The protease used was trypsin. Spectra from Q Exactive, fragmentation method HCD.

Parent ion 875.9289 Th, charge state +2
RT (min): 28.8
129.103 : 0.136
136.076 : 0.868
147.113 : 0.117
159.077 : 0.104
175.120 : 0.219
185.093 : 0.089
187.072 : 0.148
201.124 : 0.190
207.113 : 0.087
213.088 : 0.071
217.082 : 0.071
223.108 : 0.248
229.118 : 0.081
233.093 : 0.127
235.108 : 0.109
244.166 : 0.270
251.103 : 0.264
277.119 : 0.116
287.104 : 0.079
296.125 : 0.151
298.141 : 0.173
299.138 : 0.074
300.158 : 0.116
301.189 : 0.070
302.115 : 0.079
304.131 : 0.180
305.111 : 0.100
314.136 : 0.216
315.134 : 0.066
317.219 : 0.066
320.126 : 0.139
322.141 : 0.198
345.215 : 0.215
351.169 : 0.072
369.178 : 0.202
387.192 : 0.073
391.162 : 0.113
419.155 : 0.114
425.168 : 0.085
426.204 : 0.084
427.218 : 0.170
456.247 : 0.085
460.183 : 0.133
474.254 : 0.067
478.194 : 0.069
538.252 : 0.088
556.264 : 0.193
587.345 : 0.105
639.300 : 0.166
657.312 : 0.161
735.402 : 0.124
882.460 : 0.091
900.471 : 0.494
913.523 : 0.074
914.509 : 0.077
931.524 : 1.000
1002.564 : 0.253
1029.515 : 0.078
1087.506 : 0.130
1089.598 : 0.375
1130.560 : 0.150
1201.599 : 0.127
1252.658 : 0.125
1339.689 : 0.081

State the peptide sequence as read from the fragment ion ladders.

A precursor at m/z 875.9289 with charge 2+ means a neutral mass of 1749.843 Da.

Take water plus a proton (19.018) as the start and read the y series from the C-terminus:
y1 147.113: +128.095 = K
y2 244.166: +97.053 = P
y3 345.215: +101.049 = T
y4 474.254: +129.039 = E
y5 587.345: +113.091 = L/I
y? 900.471: +313.126 = a gap (residues unknown)
y? 1029.515: +129.044 = E
y? 1130.560: +101.045 = T
y? 1201.599: +71.039 = A
Final y -> MH+: 549.25 = a gap (residues unknown)

b ions in order from the N-terminus, measured from a proton (1.007):
b? 187.072: +186.065 = a gap that fits W, or A + D, or E + G (order open)
b? 300.158: +113.086 = L/I
b? 387.192: +87.034 = S

Across the two ladders, b 387.192 to the complement of y 1201.599: 163.07 = Y

These steps get as far as [186.065]LSYATE[313.126]LETPK, leaving the gaps open. Each L may be isoleucine.

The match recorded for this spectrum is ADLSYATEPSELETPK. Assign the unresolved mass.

AD accounts for the 186.065 gap (calc. 186.064).
PSE accounts for the 313.126 gap (calc. 313.127).
Total: 1749.831 Da calculated, 1749.843 Da from the precursor.

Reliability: 0.99
Explained peaks:
147.11: y(1)
244.17: y(2)
345.22: y(3)
474.25: y(4)
587.35: y(5)
900.47: y(8)
1029.52: y(9)
1130.56: y(10)
1201.60: y(11)
187.07: b(2)
300.16: b(3)
387.19: b(4)
129.10: y(1)-H2O
456.25: y(4)-H2O
882.46: y(8)-H2O
369.18: b(4)-H2O
159.08: a(2)
296.13: int EPS-H2O
314.14: int EPS
427.22: int PSEL
556.26: int PSELE
657.31: int PSELET
136.08: Imm-Y
Probably co-isolated: SAYSSYSAPVSSSLSVR, 2+, precursor 874.43. Ions: y(1) 175.12, b(3) 322.14, y(7) 735.40, y(9) 931.52, y(10) 1002.56, y(11) 1089.60, y(12) 1252.66, y(13) 1339.69